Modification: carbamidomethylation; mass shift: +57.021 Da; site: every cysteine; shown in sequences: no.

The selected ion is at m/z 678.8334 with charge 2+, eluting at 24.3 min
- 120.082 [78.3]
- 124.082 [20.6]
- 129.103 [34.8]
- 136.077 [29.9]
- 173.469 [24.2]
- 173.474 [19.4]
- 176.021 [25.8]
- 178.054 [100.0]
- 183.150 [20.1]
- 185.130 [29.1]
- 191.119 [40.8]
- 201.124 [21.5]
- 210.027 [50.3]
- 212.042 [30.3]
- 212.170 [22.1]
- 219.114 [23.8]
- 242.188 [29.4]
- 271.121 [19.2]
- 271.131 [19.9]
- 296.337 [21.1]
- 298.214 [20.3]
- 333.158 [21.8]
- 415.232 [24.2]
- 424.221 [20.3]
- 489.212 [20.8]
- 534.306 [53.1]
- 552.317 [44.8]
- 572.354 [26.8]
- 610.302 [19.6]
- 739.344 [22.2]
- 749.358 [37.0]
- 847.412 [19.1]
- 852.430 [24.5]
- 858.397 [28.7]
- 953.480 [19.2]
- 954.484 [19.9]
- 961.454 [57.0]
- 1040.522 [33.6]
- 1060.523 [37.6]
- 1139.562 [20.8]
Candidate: FANATIEWYNK
Confidence: 99%
Mods: none; Explained intensity: 29%; Bond coverage: 7 of 10; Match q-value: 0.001; Source protein: Dissimilatory sulfite reductase (Desulfoviridin), alpha and beta subunits (asrC, Q1Q5M8); Location: 255-265; Species: Kuenenia stuttgartiensis; Measured neutral mass: 1355.652 Da; Termini: one end was not made by the enzyme; Residues whose order the peaks leave open: F1-A2, Y9-K11
Fragment assignments: {"y3": 424.221, "y4": 610.302, "y5": 739.344, "y6": 852.430, "y7": 953.480, "b2": 219.114, "b3": 333.158, "y1-H2O": 129.103, "a2": 191.119, "imm. F": 120.082, "imm. Y": 136.077, "y7+i": 954.484}

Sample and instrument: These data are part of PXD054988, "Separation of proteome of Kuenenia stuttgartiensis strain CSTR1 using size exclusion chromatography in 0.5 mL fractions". Source species: Candidatus Kuenenia stuttgartensis. The sample: run type: fraction series; strain: CSTR1; material: cell extract; extract: size exclusion fraction F17 (0.5 mL); fraction: F17. Protease: trypsin. The instrument was Orbitrap Fusion, and the fragmentation method was HCD.